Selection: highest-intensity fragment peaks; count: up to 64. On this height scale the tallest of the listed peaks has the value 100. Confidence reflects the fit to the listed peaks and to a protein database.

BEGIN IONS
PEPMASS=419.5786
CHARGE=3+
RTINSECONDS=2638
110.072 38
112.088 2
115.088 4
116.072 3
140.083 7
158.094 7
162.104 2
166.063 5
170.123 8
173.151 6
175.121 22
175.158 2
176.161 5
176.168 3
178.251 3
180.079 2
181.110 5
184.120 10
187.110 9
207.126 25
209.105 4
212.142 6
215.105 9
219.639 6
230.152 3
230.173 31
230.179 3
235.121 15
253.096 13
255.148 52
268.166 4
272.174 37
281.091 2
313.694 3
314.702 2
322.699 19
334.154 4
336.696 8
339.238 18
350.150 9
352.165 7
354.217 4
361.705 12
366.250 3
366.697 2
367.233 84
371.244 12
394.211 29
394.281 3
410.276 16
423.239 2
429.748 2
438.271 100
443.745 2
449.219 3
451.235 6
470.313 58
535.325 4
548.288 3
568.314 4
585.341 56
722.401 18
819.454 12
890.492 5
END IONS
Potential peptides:
1. [TMT6plex]-HAPHDVVPR (prob. 99%)
Modifications: a TMT 6/10/11-plex tag on the N-terminus
Monoisotopic mass: 1255.6988 Da
Mass error: +12.0 ppm
Share of listed intensity explained: 87%
Bond coverage: 8 of 8
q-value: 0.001
From protein: ATPase (Dhaf_3692, B8FR21)
Protein's organism: Desulfitobacterium hafniense
Precursor neutral mass: 1255.714 Da
Order not shown by the fragments: none
Assignments:
175.121 → y1 +R
272.174 → y2 +P
371.244 → y3 +V
470.313 → y4 +V
585.341 → y5 +D
722.401 → y6 +H
361.705 → y6^2+
819.454 → y7 +P
890.492 → y8 +A
367.233 → b1 +[TMT6plex]-H
184.120 → b1^2+
438.271 → b2 +A
219.639 → b2^2+
535.325 → b3 +P
268.166 → b3^2+
336.696 → b4^2+ +H
394.211 → b5^2+ +D
443.745 → b6^2+ +V
158.094 → y1-NH3
255.148 → y2-NH3
354.217 → y3-NH3
568.314 → y5-NH3
339.238 → a1
410.276 → a2
187.110 → int. DV-CO
207.126 → int. PH-CO
215.105 → int. DV
235.121 → int. PH
253.096 → int. HD
350.150 → int. PHD
352.165 → int. HDV
449.219 → int. PHDV
451.235 → int. HDVV
548.288 → int. PHDVV
110.072 → immonium H
112.088 → immonium R-NH3
230.173 → intact tag

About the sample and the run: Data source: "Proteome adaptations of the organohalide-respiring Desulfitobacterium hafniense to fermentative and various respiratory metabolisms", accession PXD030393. This sample is of Desulfitobacterium hafniense DCB-2 origin. Proteins were digested with trypsin. The instrument was Orbitrap Fusion Lumos, and the fragmentation method was HCD.